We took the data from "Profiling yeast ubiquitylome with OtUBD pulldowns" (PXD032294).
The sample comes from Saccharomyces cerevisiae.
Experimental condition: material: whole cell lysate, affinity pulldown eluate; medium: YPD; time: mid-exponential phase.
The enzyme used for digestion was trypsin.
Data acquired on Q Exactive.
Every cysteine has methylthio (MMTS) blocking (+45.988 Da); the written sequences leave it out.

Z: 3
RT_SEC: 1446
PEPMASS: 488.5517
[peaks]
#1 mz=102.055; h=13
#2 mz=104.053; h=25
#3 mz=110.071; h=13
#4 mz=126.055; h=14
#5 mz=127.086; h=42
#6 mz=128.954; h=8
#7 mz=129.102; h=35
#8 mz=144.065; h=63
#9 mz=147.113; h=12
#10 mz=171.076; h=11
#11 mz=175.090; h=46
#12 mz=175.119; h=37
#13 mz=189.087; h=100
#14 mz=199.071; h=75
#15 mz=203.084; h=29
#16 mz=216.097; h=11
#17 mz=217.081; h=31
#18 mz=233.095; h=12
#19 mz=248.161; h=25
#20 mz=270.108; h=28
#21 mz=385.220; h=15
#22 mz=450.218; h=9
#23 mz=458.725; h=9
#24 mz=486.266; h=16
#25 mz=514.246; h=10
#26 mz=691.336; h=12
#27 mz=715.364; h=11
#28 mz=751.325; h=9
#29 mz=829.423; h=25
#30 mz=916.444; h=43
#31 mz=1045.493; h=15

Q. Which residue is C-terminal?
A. Lysine (K)

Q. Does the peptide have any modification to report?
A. Nope.

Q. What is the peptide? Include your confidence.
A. DTAMESNTQTHTK
Probability: 99%

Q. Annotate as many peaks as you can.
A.
102.06  imm E
104.05  imm M
110.07  imm H
129.10  y1-H2O
147.11  y1
175.09  int. AM-CO
189.09  a2
199.07  b2-H2O
203.08  int. AM
216.10  int. NT
217.08  b2
248.16  y2
270.11  b3-H2O
385.22  y3
450.22  y8-NH3²⁺
458.73  y8²⁺
486.27  y4
514.25  y9-H2O²⁺
715.36  y6
829.42  y7
916.44  y8
1045.49  y9

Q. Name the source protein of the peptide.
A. Probable serine/threonine-protein kinase HSL1 (HSL1, P34244), residues 1363 to 1375.

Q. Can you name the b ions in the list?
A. b2.

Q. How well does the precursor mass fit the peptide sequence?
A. The m/z calculates to 488.5526, so the error is -1.7 ppm.

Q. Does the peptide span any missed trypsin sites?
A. No.